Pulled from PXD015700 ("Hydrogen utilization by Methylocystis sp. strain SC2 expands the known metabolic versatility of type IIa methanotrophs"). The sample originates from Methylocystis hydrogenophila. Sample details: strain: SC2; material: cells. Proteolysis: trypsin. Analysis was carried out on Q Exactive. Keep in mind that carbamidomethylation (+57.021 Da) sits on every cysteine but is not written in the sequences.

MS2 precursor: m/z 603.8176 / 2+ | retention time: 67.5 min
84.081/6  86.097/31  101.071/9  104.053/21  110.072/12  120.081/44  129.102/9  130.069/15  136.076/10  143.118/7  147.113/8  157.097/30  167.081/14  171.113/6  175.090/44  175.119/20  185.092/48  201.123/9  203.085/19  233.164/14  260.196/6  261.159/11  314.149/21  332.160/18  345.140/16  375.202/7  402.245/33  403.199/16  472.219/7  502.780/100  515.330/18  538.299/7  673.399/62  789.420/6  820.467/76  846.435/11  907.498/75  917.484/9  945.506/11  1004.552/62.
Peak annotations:
y1	175.12
y4	402.25
y5	515.33
y7	673.40
y8	820.47
y9	907.50
y10	1004.55
y10++	502.78
y11++	538.30
b2	203.09
a2	175.09
int IG-CO	143.12
int PS-CO	157.10
int PS-H2O	167.08
int IG	171.11
int PS	185.09
int SI	201.12
int PSF-H2O	314.15
int PSF	332.16
int APSF	403.20
Imm-L/I	86.10
Imm-M	104.05
Imm-F	120.08
Assignment: MAPSFASIGAVR 0.99
Modified residues: none
Elemental formula: C53H87N15O15S
Share of listed intensity explained: 82%
Backbone bonds with an ion: 8 of 11
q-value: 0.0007
Measured neutral mass: 1205.621 Da
Order not shown by the fragments: A6-S7, G9-V11